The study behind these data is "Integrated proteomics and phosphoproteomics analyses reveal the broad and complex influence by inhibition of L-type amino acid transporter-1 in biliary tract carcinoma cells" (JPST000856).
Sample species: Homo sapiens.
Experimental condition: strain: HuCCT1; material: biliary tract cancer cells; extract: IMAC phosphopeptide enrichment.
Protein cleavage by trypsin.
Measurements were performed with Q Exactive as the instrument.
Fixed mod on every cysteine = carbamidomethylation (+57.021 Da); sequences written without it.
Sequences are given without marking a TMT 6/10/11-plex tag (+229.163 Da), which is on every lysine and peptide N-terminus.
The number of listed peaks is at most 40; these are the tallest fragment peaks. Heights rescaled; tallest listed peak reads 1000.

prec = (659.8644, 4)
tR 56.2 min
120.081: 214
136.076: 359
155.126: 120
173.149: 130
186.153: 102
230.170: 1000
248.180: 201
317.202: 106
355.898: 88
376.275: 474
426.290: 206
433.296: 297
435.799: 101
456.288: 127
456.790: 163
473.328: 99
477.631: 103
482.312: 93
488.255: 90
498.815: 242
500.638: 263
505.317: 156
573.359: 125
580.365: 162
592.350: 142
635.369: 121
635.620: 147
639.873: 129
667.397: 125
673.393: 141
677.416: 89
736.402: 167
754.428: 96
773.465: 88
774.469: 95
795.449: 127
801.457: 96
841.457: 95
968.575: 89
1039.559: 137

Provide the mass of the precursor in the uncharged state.
Take the m/z, subtract 1.00728, multiply what remains by 4, and you get 2635.428 Da.

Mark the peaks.
  376.275 y1 +K
  433.296 y2 +G
  580.365 y3 +F
  667.397 y4 +S
  754.428 y5 +S
  841.457 y6 +S
  1039.559 y8 +PT
  488.255 b2 +EE
  477.631 b6+++
  635.369 precursor-H3PO4++++
  120.081 immonium F
  230.170 intact tag
  635.620 precursor-H3PO4++++ 13C

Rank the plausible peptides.
EEVKKES[Phospho]PTSSSFGK
Chance of being right: 95%
Could also be: nothing close

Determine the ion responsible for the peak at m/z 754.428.
The identity of the m/z 754.428 peak is y5: the last 5 residues (SSFGK), charge 1+.